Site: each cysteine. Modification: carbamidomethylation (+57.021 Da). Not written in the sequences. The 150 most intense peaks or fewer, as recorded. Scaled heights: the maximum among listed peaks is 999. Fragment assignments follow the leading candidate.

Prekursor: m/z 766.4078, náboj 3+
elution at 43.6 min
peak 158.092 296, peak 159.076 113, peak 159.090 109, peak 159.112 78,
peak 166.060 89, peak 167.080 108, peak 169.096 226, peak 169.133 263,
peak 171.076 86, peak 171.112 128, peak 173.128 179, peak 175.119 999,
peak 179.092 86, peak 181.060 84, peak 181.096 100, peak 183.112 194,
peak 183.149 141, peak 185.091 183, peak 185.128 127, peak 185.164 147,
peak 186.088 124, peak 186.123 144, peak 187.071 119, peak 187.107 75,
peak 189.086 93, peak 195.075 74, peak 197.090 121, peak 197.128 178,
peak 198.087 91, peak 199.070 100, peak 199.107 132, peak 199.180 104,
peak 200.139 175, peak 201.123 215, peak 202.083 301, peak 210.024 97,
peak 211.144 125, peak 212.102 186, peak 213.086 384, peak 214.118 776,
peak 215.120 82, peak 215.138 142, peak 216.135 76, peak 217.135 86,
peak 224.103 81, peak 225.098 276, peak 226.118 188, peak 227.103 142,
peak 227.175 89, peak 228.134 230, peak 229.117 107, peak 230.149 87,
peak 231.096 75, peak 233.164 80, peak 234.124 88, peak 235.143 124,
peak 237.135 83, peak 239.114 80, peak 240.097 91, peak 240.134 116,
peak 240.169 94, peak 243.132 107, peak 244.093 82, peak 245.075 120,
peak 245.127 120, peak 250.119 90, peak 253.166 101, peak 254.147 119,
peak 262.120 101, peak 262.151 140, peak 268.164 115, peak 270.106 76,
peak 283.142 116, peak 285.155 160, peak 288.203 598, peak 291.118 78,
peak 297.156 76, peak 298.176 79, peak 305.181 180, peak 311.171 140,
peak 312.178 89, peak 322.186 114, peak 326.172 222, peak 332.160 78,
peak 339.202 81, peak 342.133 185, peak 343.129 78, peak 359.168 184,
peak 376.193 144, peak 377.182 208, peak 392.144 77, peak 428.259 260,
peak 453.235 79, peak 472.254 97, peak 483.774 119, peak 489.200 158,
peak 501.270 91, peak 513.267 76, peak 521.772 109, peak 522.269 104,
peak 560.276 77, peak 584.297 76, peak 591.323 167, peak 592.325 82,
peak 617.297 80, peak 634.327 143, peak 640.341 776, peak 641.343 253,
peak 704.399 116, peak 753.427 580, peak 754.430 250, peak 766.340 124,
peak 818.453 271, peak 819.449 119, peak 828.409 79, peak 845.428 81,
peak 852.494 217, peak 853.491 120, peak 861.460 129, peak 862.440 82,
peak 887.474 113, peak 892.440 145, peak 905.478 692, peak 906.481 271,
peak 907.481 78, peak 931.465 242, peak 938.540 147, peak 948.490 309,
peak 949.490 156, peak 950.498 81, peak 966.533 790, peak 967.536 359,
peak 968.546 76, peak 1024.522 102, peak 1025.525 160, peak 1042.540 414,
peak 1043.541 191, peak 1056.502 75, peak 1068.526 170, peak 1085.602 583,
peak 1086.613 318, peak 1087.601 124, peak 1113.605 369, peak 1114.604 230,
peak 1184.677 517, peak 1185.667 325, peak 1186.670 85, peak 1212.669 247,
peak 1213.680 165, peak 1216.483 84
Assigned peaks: nothing assigned
Candidates: no peptide assigned
Neutral mass: 2296.202 Da

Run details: The digestion used trypsin. Ions fragmented via HCD.